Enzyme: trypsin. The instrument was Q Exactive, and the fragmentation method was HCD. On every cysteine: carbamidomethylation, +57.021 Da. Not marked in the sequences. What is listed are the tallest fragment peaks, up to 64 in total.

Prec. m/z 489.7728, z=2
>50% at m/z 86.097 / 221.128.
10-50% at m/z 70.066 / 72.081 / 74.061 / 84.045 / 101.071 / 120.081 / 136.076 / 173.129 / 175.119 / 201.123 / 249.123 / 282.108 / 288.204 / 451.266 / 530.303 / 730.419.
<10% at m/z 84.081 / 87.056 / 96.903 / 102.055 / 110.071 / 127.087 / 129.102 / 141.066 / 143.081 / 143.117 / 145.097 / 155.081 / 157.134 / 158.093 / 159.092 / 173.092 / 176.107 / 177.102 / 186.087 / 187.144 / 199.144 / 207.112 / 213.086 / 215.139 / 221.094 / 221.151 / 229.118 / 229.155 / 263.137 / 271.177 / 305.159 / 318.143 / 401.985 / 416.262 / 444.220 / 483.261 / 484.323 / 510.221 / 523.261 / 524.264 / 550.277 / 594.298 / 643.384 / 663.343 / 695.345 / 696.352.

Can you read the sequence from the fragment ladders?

The precursor, m/z 489.7728 with charge state 2+, has neutral mass 977.531 Da.

Take water plus a proton (19.018) as the start and read the y series from the C-terminus:
y1 175.119: +156.101 = R
y2 288.204: +113.085 = L/I
y3 416.262: +128.058 = Q
y4 530.303: +114.041 = N
y5 643.384: +113.081 = L/I
y6 730.419: +87.035 = S
What remains between the final y ion and the whole peptide (MH+)? 248.12 = maybe F + T; order not shown

These steps get as far as [248.12]SLNQLR, leaving the gaps open. I and L are not distinguished.

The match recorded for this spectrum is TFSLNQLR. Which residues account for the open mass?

248.12 Da is TF, whose residues add up to 248.116.
The whole peptide comes to 977.529 Da, against 977.531 measured.

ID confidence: secure, 99%
What each peak is: 175.119 [y1]; 288.204 [y2]; 416.262 [y3]; 530.303 [y4]; 643.384 [y5]; 730.419 [y6]; 249.123 [b2]; 158.093 [y1-17]; 271.177 [y2-17]; 318.143 [b3-18]; 74.061 [a1]; 221.128 [a2]; 173.129 [int(SL-28)]; 201.123 [int(SL)]; 84.045 [immonium Q-17]; 86.097 [immonium L/I]; 87.056 [immonium N]; 101.071 [immonium Q]; 120.081 [immonium F]